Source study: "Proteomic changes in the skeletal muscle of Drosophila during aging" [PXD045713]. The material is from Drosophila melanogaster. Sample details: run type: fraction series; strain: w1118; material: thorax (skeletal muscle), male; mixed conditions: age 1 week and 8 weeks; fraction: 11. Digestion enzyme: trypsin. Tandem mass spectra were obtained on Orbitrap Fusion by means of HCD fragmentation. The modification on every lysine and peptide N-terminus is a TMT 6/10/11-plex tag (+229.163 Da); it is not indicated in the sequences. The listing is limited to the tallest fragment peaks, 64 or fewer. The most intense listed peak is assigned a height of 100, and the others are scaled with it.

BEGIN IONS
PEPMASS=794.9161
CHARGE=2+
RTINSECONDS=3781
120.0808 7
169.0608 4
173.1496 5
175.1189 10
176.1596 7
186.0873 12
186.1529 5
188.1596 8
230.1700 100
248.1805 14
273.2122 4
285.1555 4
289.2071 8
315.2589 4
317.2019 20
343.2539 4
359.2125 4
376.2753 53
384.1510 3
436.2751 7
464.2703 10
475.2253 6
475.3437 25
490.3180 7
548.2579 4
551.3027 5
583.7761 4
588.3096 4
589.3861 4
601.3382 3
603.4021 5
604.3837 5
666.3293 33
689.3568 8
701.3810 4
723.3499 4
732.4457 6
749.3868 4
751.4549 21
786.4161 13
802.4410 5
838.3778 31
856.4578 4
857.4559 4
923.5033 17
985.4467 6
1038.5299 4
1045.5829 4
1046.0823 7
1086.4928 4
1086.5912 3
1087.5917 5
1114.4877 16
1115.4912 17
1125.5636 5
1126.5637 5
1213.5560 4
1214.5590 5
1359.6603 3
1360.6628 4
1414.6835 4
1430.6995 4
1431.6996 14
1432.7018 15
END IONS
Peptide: SFSDGDFEVK
Match probability: 0.99
Modifications: only the fixed ones
Formula: C66[13C]8H111N13[15N]2O23
Share of listed intensity explained: 64%
Bonds covered: 9 of 9
From protein: GH19849p (Dmel\CG6656, Q9VD68)
Protein positions: 332-341
Measured neutral mass: 1587.818 Da
Order not fixed by the main ion series: none
Ion assignments:
y1	376.2753
y2	475.3437
y3	604.3837
y4	751.4549
y6	923.5033
y7	1038.5299
y8	1125.5636
b1	317.2019
b2	464.2703
b3	551.3027
b4	666.3293
b5	723.3499
b6	838.3778
b7	985.4467
b8	1114.4877
b9	1213.5560
a1	289.2071
a2	436.2751
a8	1086.4928
imm F	120.0808
cleaved tag	230.1700
b8 isotope	1115.4912
y8 isotope	1126.5637
b9 isotope	1214.5590